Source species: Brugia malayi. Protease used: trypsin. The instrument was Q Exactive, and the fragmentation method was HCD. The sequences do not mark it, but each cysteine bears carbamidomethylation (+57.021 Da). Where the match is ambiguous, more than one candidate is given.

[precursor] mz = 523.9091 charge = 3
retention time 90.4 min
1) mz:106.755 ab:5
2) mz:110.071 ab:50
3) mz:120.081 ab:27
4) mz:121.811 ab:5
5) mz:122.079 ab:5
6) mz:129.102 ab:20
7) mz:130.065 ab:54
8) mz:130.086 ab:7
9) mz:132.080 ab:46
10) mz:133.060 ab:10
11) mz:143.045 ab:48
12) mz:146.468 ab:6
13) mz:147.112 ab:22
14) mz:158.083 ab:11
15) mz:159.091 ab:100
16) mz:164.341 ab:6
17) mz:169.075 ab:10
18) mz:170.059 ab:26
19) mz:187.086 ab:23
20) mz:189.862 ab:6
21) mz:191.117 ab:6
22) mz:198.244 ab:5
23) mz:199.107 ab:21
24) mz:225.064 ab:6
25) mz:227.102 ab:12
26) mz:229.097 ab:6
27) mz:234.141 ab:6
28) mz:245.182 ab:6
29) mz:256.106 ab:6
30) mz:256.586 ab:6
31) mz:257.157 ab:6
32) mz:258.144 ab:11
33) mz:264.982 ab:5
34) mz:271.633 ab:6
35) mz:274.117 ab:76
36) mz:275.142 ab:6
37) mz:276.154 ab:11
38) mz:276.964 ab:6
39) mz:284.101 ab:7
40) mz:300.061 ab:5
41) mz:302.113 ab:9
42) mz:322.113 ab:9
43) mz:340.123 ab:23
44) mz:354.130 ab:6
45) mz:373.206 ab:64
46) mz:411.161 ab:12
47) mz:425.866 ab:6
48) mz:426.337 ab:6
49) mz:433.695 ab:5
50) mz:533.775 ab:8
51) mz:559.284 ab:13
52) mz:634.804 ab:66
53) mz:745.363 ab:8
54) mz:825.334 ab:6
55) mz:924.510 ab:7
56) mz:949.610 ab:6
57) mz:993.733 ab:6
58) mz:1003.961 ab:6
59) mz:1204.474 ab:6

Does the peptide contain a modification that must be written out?
The answer is no.

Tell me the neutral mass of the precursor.
1568.705 Da, from (m/z − 1.00728) × 3.

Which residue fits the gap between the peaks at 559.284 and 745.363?
Spacing 186.079 -> tryptophan (W), residue mass 186.079.

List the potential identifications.
DWSDHALWWPEK [98%]

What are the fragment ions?
110.071: imm. H | 129.102: y1-H2O | 130.086: y1-NH3 | 147.112: y1 | 159.091: imm. W | 199.107: internal PE-CO | 227.102: internal PE | 258.144: y2-H2O | 271.633: y4-NH3(2+) | 274.117: a2 | 276.154: y2 | 284.101: b2-H2O | 302.113: b2 | 322.113: internal SDH-H2O | 340.123: internal SDH | 373.206: y3 | 411.161: internal SDHA | 533.775: y8(2+) | 559.284: y4 | 634.804: y10(2+) | 745.363: y5

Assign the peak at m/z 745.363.
The ion at m/z 745.363 is y5, corresponding to the last 5 residues (WWPEK), charge 1+.

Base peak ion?
Ion: imm. W. m/z: 159.091. Corresponds to the immonium ion of tryptophan.

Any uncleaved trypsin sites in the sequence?
None present.

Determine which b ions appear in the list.
b2.